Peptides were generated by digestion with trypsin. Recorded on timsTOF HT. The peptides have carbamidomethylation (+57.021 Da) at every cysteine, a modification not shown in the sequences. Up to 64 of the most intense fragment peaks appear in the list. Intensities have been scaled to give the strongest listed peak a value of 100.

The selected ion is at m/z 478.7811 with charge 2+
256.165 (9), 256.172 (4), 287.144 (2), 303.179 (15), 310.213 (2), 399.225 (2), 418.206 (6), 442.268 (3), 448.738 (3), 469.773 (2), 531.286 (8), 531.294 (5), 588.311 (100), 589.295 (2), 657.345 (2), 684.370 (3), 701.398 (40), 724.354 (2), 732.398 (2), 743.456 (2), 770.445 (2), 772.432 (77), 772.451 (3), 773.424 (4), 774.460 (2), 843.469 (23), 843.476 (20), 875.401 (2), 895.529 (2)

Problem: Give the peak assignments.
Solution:
| m/z | ion |
|---|---|
| 303.179 | y2 |
| 418.206 | y3 |
| 531.286 | y4 |
| 588.311 | y5 |
| 701.398 | y6 |
| 772.432 | y7 |
| 843.469 | y8 |
| 256.165 | b3 |
| 684.370 | y6-17 |
| 469.773 | precursor-18^2 |
| 399.225 | LGLD internal |

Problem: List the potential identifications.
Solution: LAALGLDQR
Reliability: 0.99